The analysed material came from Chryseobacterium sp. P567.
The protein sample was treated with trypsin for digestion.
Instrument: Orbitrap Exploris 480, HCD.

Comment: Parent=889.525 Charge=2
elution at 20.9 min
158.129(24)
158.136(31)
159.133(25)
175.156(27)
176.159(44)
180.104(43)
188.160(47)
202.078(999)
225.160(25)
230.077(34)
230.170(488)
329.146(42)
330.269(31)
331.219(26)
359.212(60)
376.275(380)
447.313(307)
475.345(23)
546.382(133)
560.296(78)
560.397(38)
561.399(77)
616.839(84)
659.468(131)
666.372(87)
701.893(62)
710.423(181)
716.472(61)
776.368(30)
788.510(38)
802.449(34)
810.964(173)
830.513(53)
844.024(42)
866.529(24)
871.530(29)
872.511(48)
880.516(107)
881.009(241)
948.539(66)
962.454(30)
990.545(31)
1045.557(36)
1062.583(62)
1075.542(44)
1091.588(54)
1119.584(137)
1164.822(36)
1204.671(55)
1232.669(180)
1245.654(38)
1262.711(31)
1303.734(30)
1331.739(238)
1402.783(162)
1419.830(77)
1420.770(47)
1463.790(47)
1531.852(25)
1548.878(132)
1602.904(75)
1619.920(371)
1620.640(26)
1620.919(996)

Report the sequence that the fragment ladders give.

Converting the precursor at m/z 889.525 (2+) to neutral mass gives 1777.035 Da.

Stepping through the y ions from the C-terminus, beginning from water plus a proton (19.018):
y1 376.275: +357.257 = K(+229.16)
y2 447.313: +71.038 = A
y3 546.382: +99.069 = V
y4 659.468: +113.086 = L/I
y5 788.510: +129.042 = E
y6 948.539: +160.029 = C(+57.02)
y7 1062.583: +114.044 = N
y8 1419.830: +357.247 = K(+229.16)
MH+ minus the last y ion: 358.21 = E with the terminal +229.16

b ions in order from the N-terminus, measured from a proton (1.007):
b1 359.212: +358.205 = E with the terminal +229.16
b2 716.472: +357.260 = K(+229.16)
b3 830.513: +114.041 = N
b4 990.545: +160.032 = C(+57.02)
b5 1119.584: +129.039 = E
b6 1232.669: +113.085 = L/I
b7 1331.739: +99.070 = V
b8 1402.783: +71.044 = A
MH+ - H2O - last b ion: 357.25 = K(+229.16)

Peptide match (tmt)-EK(tmt)NC(cam)EIVAK(tmt); calc. mass 1777.038 Da. The ladders do not distinguish L from I.

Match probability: 0.99
What each peak is: 230.170 -> cleaved tag, 331.219 -> a_1, 359.212 -> b_1, 376.275 -> y_1, 447.313 -> y_2, 546.382 -> y_3, 560.296 -> b_5^2, 616.839 -> b_6^2, 659.468 -> y_4, 666.372 -> b_7^2, 701.893 -> b_8^2, 710.423 -> y_8^2, 716.472 -> b_2, 788.510 -> y_5, 830.513 -> b_3, 880.516 -> prec-18^2, 881.009 -> prec-17^2, 948.539 -> y_6, 990.545 -> b_4, 1045.557 -> y_7-17, 1062.583 -> y_7, 1091.588 -> a_5, 1119.584 -> b_5, 1204.671 -> a_6, 1232.669 -> b_6, 1331.739 -> b_7, 1402.783 -> b_8, 1419.830 -> y_8